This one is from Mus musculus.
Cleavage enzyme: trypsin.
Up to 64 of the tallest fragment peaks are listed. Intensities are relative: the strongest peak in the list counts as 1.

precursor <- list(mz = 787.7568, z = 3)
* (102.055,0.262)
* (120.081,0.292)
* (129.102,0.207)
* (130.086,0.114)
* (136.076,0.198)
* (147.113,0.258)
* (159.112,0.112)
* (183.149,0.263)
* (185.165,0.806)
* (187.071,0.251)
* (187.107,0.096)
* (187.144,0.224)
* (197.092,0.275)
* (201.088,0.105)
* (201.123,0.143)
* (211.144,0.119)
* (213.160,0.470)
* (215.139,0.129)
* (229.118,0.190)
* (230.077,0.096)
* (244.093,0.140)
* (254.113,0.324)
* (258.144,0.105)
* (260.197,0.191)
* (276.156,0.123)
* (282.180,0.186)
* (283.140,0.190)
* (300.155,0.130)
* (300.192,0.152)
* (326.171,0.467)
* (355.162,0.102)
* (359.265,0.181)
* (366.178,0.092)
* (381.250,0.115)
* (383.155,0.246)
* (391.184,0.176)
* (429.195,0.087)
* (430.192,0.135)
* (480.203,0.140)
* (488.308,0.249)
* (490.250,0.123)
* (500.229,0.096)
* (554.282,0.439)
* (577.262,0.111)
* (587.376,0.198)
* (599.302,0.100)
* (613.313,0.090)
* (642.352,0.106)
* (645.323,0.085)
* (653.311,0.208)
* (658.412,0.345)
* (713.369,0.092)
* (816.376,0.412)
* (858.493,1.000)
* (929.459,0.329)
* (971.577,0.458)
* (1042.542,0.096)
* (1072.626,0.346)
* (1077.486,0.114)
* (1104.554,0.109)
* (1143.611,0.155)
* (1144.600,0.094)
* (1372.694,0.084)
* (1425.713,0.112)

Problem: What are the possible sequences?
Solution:
  LVSVNEFSLDNATLAEAVEVLK - secure

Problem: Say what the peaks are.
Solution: 147.11 (y1), 260.20 (y2), 359.27 (y3), 488.31 (y4), 587.38 (y5), 658.41 (y6), 858.49 (y8), 971.58 (y9), 1072.63 (y10), 213.16 (b2), 300.19 (b3), 642.35 (b6), 1104.55 (b10), 129.10 (y1-H2O), 130.09 (y1-NH3), 282.18 (b3-H2O), 381.25 (b4-H2O), 185.17 (a2), 159.11 (int(VS-CO)), 187.11 (int(VS)), 187.14 (int(TL-CO)), 201.09 (int(AE)), 201.12 (int(SL)), 215.14 (int(TL)), 229.12 (int(LD)), 230.08 (int(DN)), 244.09 (int(NE)), 300.16 (int(EAV)), 429.20 (int(EAVE)), 430.19 (int(SVNE)), 102.06 (imm(E)), 120.08 (imm(F))

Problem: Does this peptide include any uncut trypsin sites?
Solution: Count: 0.

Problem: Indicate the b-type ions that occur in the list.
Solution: b2, b3, b6 and b10.

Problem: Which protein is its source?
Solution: InaD-like protein (Patj, Q63ZW7), residues 739 to 760.

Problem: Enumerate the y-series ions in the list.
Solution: y1, y2, y3, y4, y5, y6, y8, y9 and y10.